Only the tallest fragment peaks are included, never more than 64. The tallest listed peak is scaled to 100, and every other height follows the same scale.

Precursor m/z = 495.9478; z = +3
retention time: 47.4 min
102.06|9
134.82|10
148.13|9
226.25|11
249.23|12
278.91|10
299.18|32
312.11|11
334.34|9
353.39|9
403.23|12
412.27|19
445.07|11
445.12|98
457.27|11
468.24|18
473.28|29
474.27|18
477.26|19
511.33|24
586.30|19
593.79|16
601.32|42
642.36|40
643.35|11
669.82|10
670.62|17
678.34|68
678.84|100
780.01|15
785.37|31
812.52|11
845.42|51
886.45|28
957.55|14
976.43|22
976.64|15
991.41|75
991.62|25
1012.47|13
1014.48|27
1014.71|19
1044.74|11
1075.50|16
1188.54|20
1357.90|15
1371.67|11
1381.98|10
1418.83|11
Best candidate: IEGRQMIMVLAPK (confidence 99%)
PTMs: none
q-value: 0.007
Protein match: Translation initiation factor IF-3 (infC, P0A709)
Position in protein: 165-177
Taxon: Escherichia coli
Measured neutral mass: 1484.822 Da
Fragment matches: 299.18 z3; 412.27 z4; 473.28 c4; 511.33 z5; 586.30 z10 2+; 601.32 c5; 642.36 z6; 678.84 z12 2+ or c12 2+; 845.42 c7; 886.45 z8; 976.43 c8; 1014.48 z9; 1075.50 c9; 1188.54 c10

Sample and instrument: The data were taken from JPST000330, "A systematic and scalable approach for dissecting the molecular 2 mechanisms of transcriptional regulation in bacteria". This one is from Escherichia coli. Proteins were digested with trypsin. Instrument: LTQ Orbitrap Elite; fragmentation: ETD. The fragment scans are low resolution (about ±0.5 m/z).